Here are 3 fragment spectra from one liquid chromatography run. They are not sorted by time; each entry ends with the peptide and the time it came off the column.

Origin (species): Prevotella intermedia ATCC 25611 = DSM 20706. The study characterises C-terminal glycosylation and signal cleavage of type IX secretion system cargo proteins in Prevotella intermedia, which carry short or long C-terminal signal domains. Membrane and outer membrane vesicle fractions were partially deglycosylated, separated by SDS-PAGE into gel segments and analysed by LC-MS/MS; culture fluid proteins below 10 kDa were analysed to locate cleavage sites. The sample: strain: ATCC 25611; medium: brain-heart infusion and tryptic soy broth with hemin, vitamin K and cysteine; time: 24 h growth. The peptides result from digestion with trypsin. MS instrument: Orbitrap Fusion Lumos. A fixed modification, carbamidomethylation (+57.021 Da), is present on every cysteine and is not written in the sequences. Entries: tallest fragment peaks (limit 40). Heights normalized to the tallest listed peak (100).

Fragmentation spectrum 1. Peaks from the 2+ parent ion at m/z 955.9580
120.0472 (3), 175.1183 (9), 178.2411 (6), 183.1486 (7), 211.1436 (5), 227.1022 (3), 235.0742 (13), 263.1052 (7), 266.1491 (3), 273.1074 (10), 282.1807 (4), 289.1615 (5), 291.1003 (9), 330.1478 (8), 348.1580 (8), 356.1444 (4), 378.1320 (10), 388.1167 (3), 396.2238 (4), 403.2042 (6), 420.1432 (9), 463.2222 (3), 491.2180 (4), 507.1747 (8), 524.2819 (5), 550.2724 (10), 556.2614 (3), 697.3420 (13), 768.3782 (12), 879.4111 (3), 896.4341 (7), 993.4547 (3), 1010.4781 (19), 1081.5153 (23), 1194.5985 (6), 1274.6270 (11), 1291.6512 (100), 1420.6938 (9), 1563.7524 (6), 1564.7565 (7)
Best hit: ISM(ox)E(me)EPLANQAFFNNR
Chance of being right: 90%
Fragment matches: 175.1183 y1; 183.1486 internal PL-CO; 211.1436 internal PL; 227.1022 internal EP; 235.0742 internal SM(ox); 263.1052 internal M(ox)E(me)-CO; 273.1074 internal E(me)E; 282.1807 internal PLA; 289.1615 y2; 291.1003 internal M(ox)E(me); 330.1478 b3-H2O; 348.1580 b3; 378.1320 internal SM(ox)E(me); 396.2238 internal PLAN; 403.2042 y3; 420.1432 internal M(ox)E(me)E; 463.2222 a4; 491.2180 b4; 507.1747 internal SM(ox)E(me)E; 524.2819 internal PLANQ; 550.2724 y4; 556.2614 b5-CH4SO; 697.3420 y5; 768.3782 y6; 879.4111 y7-NH3; 896.4341 y7; 993.4547 y8-NH3; 1010.4781 y8; 1081.5153 y9; 1194.5985 y10; 1274.6270 y11-NH3; 1291.6512 y11; 1420.6938 y12; 1563.7524 y13; 1564.7565 y13 13C
Elution time: 41.6 minutes

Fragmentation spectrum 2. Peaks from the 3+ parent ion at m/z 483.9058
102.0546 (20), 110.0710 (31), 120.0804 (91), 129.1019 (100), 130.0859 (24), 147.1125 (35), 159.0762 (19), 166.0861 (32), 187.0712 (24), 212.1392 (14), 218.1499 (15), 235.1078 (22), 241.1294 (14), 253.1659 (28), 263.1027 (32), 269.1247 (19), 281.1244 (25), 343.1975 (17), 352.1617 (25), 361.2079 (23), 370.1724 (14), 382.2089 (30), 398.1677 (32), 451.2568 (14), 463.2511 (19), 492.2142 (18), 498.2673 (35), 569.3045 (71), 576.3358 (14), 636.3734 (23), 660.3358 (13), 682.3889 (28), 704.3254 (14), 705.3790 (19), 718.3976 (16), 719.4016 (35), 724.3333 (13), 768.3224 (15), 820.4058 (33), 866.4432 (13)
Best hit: M(ox)KTDFEIAHE(me)AK
Chance of being right: 90%
Fragment matches: 102.0546 immonium E; 110.0710 immonium H; 120.0804 immonium F; 129.1019 y1-H2O; 130.0859 y1-NH3; 147.1125 y1; 212.1392 b2-CH4SO; 218.1499 y2; 343.1975 y3-H2O; 352.1617 internal AHE(me); 361.2079 y3; 492.2142 b4; 498.2673 y4; 569.3045 y5; 682.3889 y6; 704.3254 b6-CH4SO; 768.3224 b6
Elution time: 24.5 minutes

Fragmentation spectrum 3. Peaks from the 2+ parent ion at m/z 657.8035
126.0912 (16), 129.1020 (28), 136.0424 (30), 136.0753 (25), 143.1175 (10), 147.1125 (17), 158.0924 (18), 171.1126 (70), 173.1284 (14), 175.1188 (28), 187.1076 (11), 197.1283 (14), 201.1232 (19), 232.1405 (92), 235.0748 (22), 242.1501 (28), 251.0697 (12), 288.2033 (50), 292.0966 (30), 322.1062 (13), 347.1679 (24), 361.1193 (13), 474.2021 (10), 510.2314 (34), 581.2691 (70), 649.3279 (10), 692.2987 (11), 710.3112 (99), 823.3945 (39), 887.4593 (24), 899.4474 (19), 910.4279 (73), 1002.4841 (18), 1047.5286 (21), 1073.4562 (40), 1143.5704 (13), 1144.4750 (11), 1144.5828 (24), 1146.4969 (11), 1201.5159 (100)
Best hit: IGAM(diox)SLEAYDGR
Chance of being right: 90%
Fragment matches: 136.0753 immonium Y; 143.1175 a2; 158.0924 y1-NH3; 171.1126 b2; 173.1284 internal SL-CO; 175.1188 y1; 201.1232 internal SL; 232.1405 y2; 235.0748 internal AM(diox); 242.1501 b3; 251.0697 internal M(diox)S; 292.0966 internal GAM(diox); 322.1062 internal AM(diox)S; 347.1679 y3; 474.2021 b5-H2O; 510.2314 y4; 581.2691 y5; 692.2987 y6-H2O; 710.3112 y6; 823.3945 y7; 910.4279 y8; 1073.4562 y9; 1201.5159 y11
Elution time: 32.0 minutes